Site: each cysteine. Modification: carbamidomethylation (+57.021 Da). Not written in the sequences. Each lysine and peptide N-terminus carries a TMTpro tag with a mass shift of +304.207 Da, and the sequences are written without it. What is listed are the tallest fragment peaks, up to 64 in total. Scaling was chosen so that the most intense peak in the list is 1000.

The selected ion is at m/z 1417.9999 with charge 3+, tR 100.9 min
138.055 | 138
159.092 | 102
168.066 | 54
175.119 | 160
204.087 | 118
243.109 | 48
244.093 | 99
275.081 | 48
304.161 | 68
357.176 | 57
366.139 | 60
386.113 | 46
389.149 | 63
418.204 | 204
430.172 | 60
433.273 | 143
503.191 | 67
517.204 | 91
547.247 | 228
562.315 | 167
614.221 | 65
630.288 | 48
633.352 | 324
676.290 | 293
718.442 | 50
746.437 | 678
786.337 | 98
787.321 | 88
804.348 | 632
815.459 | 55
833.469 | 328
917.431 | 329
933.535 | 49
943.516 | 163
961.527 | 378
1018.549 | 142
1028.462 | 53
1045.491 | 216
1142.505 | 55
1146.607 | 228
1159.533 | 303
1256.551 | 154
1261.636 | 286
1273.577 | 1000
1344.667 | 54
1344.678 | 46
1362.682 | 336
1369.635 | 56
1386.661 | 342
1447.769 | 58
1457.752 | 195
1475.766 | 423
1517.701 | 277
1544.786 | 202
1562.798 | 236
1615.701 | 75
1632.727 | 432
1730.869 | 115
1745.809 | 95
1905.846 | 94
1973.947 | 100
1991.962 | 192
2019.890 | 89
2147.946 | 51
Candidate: QEALSQGQDTLSWNEIQNCIDMINNQIQEENER (near certain)
Modifications: only the fixed ones
Formula: C169[13C]7H280N50[15N]2O66S2
Theoretical neutral mass: 4250.9769 Da
Precursor error: +0.2 ppm
Intensity explained: 95%
Backbone bonds with an ion: 30 of 32
Neutral mass: 4250.978 Da
Ion assignments: immonium W = 159.09, y1 = 175.12, int(QN) = 243.11, int(QD) = 244.09, int(NC) = 275.08, y2 = 304.16, int(NEI) = 357.18, int(CID) = 389.15, y3 = 418.20, int(WNE) = 430.17, b1 = 433.27, int(NCID) = 503.19, int(SWNE) = 517.20, y4 = 547.25, b2 = 562.32, b3 = 633.35, y5 = 676.29, a4 = 718.44, b4 = 746.44, y6-18 = 786.34, y6-17 = 787.32, y6 = 804.35, b5-18 = 815.46, b5 = 833.47, y7 = 917.43, a6 = 933.54, b6-18 = 943.52, b6 = 961.53, b7 = 1018.55, y8-17 = 1028.46, y8 = 1045.49, y9-17 = 1142.51, b8 = 1146.61, y9 = 1159.53, y10-17 = 1256.55, b9 = 1261.64, y10 = 1273.58, b10-18 = 1344.67, b10 = 1362.68, y11-17 = 1369.64, y11 = 1386.66, a11 = 1447.77, b11-18 = 1457.75, b11 = 1475.77, y12 = 1517.70, b12-18 = 1544.79, b12 = 1562.80, y13-17 = 1615.70, y13 = 1632.73, b13-18 = 1730.87, y14 = 1745.81, y15 = 1905.85, b15-18 = 1973.95, b15 = 1991.96, y16 = 2019.89, y17 = 2147.95

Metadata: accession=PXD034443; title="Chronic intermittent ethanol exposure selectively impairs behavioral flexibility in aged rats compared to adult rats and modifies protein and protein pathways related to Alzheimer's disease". The analysed material came from Rattus norvegicus. Conditions of this sample: material: hippocampus; time: young adult (8 weeks old at start); tmt mix: ethanol gavage and water gavage rats; fraction: 17. Protease for the digest: trypsin. The mass spectrometer was Q Exactive HF.